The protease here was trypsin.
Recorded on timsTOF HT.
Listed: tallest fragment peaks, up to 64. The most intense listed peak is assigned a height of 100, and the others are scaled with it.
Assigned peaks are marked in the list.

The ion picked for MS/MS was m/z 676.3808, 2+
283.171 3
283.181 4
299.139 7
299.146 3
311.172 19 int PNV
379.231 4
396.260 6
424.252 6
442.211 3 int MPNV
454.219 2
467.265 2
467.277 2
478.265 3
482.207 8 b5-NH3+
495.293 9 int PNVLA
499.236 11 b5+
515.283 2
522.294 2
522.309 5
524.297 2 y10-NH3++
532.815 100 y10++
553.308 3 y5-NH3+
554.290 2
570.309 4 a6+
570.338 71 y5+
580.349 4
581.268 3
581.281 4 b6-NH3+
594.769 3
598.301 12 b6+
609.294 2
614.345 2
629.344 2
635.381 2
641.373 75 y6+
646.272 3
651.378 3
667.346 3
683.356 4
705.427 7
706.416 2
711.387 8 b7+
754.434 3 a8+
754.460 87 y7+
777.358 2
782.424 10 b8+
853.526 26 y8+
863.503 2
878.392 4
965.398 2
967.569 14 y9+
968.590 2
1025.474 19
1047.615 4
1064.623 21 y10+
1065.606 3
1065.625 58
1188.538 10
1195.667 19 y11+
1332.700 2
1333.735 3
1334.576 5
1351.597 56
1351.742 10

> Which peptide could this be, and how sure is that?
VGMPNVLAPLQGR
Match confidence: 0.99

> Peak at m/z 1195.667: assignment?
That peak, m/z 1195.667, is y11+: the last 11 residues (MPNVLAPLQGR), charge 1+.